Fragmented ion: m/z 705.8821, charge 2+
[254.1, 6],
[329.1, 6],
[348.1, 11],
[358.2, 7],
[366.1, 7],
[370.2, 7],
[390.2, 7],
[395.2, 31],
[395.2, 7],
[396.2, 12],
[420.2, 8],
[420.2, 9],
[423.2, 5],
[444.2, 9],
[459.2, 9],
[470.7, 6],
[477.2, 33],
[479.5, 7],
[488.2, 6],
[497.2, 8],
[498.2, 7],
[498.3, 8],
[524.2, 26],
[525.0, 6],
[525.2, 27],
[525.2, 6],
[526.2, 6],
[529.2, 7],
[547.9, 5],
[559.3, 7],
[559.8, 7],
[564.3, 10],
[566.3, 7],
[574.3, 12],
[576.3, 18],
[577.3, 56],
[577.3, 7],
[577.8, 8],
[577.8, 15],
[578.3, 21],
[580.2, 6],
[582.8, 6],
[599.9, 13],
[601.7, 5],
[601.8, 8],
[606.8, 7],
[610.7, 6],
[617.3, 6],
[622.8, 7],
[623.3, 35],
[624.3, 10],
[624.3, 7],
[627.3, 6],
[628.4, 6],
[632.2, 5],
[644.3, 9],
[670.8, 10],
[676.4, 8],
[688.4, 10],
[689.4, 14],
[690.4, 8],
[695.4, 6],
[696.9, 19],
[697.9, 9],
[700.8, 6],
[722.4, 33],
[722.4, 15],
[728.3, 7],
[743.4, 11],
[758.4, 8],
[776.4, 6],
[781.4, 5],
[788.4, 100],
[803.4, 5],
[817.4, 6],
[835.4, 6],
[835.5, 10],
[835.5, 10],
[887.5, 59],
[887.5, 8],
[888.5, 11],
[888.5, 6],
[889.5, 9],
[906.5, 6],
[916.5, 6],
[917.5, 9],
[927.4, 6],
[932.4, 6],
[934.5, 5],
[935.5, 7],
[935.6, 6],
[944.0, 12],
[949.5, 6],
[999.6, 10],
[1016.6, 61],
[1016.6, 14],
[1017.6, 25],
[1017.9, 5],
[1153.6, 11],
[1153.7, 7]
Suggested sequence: ASVHEVVLVGGSTR
Match probability: 99%
Monoisotopic mass: 1409.7627 Da | Share of listed intensity explained: 49% | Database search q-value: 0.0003 | Protein: Heat shock protein 70 (Q6WGI4) | Order not fixed by the main ion series: A1-V3, G11-R14
Annotation:
| m/z | ion |
|---|---|
| 395.2 | b4 |
| 420.2 | y4 |
| 444.2 | y9(2+) |
| 459.2 | y5-H2O |
| 477.2 | y5 |
| 524.2 | b5 |
| 559.3 | y6-NH3 |
| 576.3 | y6 |
| 577.3 | y11(2+) |
| 623.3 | b6 |
| 624.3 | b6 isotope |
| 689.4 | y7 |
| 690.4 | y7 isotope |
| 696.9 | prec-H2O(2+) |
| 722.4 | b7 |
| 788.4 | y8 |
| 817.4 | b8-H2O |
| 835.5 | b8 |
| 887.5 | y9 |
| 906.5 | a9 |
| 916.5 | b9-H2O |
| 934.5 | b9 |
| 999.6 | y10-NH3 |
| 1016.6 | y10 |
| 1153.6 | y11 |

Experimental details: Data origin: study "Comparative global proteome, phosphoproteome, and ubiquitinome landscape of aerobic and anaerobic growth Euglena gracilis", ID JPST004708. The sample comes from Euglena gracilis. Experimental condition: strain: NIES-48; material: cells; treatment: anaerobic (sealed, dark, no shaking, 2 days); medium: nitrogen-free modified Cramer-Myers medium pH 3.5; extract: K-epsilon-GG ubiquitin remnant peptide enrichment; method: timsTOF HT, 60 min gradient, DDA. Digested with trypsin. Low-resolution MS/MS; allow 0.5 m/z on fragment masses.